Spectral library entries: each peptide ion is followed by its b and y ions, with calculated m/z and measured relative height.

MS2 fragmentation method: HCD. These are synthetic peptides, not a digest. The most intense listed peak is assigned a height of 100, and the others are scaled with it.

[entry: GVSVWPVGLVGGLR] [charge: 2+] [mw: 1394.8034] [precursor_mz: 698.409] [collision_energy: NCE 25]
Mass Abund Ion
157.10 3 b2
244.13 6 b3
343.20 14 b4
402.25 3 y4
434.27 9 y9(2+)
501.31 2 y5
527.31 29 y10(2+)
529.28 19 b5
614.40 1 y6
626.33 1 b6
671.42 6 y7
725.40 1 b7
770.49 3 y8
867.54 100 y9
1053.62 29 y10
1152.69 1 y11
1239.72 1 y12

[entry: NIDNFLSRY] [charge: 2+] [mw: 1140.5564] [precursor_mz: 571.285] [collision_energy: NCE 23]
Mass Abund Ion
182.08 3 y1
228.13 31 b2
338.18 3 y2
343.16 6 b3
425.21 15 y3
457.20 4 b4
480.75 7 b8(2+)
514.26 4 y8(2+)
538.30 17 y4
604.27 8 b5
685.37 10 y5
717.36 3 b6
799.41 16 y6
914.44 100 y7
960.49 2 b8
1027.52 1 y8

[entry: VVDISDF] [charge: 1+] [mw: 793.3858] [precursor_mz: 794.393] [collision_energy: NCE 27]
Mass Abund Ion
199.14 13 b2
281.11 7 y2
314.17 100 b3
368.15 19 y3
427.26 35 b4
481.23 10 y4
514.29 15 b5
596.26 11 y5
629.31 11 b6

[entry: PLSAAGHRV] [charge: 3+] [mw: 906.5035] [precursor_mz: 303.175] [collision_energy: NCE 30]
Mass Abund Ion
206.13 34 y3(2+)
211.14 15 b2
234.64 25 y4(2+)
270.16 40 y5(2+)
274.19 22 y2
298.18 18 b3
305.67 20 y6(2+)
349.19 13 y7(2+)
405.73 1 y8(2+)
411.25 30 y3
468.27 93 y4
539.30 100 y5
610.34 50 y6
697.37 65 y7